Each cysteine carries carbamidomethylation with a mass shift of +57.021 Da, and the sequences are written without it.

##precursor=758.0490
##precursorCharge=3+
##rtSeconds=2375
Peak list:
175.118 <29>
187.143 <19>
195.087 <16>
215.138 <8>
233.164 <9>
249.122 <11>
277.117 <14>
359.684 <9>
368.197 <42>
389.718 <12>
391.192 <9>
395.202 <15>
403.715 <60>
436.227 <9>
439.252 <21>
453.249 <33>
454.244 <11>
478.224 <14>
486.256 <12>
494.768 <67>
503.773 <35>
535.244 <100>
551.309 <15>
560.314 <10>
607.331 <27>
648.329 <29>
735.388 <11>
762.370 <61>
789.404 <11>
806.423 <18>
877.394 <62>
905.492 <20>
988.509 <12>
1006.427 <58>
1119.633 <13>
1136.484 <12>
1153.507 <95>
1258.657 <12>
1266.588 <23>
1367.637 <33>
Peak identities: y1 +R at 175.118 | y3 +SE at 391.192 | y4 +S at 478.224 | y5 +G at 535.244 | y6 +L at 648.329 | y7 +N at 762.370 | y8 +D at 877.394 | y10 +FE at 1153.507 | y11 +I at 1266.588 | y12 +T at 1367.637 | b5 at 607.331 | b6 +Q at 735.388 | b6 2+ at 368.197 | b7 +A at 806.423 | b7 2+ at 403.715 | b8 +V at 905.492 | b8 2+ at 453.249 | b9 2+ +T at 503.773 | b10 2+ +I at 560.314 | y10-NH3 at 1136.484 | b6-NH3 2+ at 359.684 | b7-NH3 at 789.404 | b7-NH3 2+ at 395.202 | b9-H2O 2+ at 494.768 | b10-H2O 2+ at 551.309 | internal TI-CO at 187.143 | internal TI at 215.138 | internal FE-CO at 249.122 | internal FE at 277.117 | internal VHQA at 436.227
Proposed sequence: KNQVHQAVTIFEDNLGSSER
Confidence: very strong, 99%
Mods: none | Chemical formula: C96H154N30O34 | Calculated monoisotopic mass: 2271.1244 Da | Mass error: +0.4 ppm | Matched intensity: 84% | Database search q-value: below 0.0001 | Protein match: Uncharacterized protein (PHATRDRAFT_46336, B7G0V7) | Protein's organism: Phaeodactylum tricornutum | Precursor neutral mass: 2271.125 Da | Residues the ladder does not order: K1-H5, F11-E12, S18-E19

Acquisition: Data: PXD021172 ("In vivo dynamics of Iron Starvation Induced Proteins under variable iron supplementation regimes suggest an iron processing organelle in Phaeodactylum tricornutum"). The sample was obtained from Phaeodactylum tricornutum. Sample conditions: material: cells. The digest was prepared with trypsin. These spectra were measured on Q Exactive Plus.